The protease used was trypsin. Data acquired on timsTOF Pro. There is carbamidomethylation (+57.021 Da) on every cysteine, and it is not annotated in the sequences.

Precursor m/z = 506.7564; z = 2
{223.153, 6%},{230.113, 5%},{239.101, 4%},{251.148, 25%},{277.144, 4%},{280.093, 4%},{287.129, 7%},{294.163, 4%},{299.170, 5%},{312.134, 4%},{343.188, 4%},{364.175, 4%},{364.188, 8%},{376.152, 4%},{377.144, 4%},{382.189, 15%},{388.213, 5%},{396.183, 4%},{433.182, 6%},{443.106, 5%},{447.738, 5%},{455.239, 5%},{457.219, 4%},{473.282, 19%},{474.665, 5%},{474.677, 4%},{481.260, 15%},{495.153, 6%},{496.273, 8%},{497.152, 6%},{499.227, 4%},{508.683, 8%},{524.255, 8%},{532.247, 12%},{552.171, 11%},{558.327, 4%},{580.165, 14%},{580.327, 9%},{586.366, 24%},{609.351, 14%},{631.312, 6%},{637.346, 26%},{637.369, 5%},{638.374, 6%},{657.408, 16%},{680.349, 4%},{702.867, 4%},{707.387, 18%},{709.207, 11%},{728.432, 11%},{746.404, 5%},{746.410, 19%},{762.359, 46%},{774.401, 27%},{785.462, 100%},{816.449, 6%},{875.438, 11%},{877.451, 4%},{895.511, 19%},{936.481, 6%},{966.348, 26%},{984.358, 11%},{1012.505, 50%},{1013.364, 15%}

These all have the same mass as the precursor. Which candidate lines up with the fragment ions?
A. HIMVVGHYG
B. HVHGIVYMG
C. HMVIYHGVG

A

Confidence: 99%
Fragment matches: 762.359 y7+ | 774.401 b7+ | 637.346 b6+ | 251.148 b2+ | 746.410 a7+ | 382.189 b3+ | 481.260 b4+ | 609.351 a6+ | 532.247 y5+ | 875.438 y8+ | 580.327 b5+ | 223.153 a2+ | 631.312 y6+ | 433.182 y4+ | 239.101 y2+ | 364.175 b3-H2O+ | 457.219 internal VGHY